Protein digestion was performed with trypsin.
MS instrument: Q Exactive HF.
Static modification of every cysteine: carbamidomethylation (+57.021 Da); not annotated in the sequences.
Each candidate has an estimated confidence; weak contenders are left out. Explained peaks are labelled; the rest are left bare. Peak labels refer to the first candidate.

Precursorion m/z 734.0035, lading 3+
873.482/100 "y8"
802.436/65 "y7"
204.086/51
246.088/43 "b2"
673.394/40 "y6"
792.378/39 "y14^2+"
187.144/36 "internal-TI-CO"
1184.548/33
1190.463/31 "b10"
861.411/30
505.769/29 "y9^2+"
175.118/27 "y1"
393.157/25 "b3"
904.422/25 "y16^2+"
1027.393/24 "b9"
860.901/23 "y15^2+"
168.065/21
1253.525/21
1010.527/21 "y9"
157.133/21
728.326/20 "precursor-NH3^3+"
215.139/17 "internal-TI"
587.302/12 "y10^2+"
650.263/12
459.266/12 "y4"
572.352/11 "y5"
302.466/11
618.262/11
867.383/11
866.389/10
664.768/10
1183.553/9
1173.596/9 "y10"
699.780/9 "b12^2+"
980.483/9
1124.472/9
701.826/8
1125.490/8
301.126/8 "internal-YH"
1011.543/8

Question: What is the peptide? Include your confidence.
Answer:
  MNFSHGSHEYHAETIANVR (confident, 99%)

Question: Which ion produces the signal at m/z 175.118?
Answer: m/z: 175.118 | Ion: y1 | Description: the last residue (R), charge 1+

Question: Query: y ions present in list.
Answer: y1, y4, y5, y6, y7, y8, y9, y10, y14, y15 and y16.

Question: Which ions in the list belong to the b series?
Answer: b2, b3, b9, b10 and b12.

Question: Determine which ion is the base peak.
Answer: The ion y8 gives the peak at m/z 873.482; it corresponds to the last 8 residues (AETIANVR), charge 1+.